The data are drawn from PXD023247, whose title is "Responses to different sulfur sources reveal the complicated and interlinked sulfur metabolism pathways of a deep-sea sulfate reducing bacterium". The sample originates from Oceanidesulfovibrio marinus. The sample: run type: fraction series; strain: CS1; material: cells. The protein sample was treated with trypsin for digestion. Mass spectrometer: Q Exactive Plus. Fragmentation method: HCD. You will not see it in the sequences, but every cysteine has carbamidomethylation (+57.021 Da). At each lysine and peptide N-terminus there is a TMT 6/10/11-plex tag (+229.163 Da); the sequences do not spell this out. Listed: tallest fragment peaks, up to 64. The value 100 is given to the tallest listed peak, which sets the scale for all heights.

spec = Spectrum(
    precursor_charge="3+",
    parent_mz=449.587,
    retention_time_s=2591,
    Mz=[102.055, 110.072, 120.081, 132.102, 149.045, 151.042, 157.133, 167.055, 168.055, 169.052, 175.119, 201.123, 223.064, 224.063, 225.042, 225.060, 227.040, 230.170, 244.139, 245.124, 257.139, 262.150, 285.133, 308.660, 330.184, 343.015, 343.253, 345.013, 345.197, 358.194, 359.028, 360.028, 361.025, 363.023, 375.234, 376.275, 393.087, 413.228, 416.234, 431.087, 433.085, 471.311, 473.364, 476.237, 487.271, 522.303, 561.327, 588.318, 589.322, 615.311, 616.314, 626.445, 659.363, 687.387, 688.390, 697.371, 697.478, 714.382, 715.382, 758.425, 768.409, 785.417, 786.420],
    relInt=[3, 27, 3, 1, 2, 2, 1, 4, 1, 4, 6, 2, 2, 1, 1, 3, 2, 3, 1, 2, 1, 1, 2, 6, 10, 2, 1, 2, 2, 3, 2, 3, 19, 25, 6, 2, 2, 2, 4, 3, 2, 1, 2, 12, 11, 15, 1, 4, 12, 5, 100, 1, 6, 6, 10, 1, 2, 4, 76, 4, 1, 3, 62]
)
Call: MDLVHFISR (confidence 0.99)
Intensity explained: 24%
Backbone bonds with an ion: 7 of 8
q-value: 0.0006
Protein: Glycosyl transferase family 1 (DQK91_05455, A0A6P1ZLA4)
Protein positions: 97-105
Order not fixed by the main ion series: M1-D2
Annotation: 110.072: H immonium | 120.081: F immonium | 175.119: y1 | 230.170: tag ion | 244.139: y2-H2O | 245.124: y2-NH3 | 262.150: y2 | 330.184: y5 2+ | 375.234: y3 | 413.228: b5 2+ | 476.237: b2 | 522.303: y4 | 561.327: a3 | 589.322: b3 | 659.363: y5 | 688.390: b4 | 758.425: y6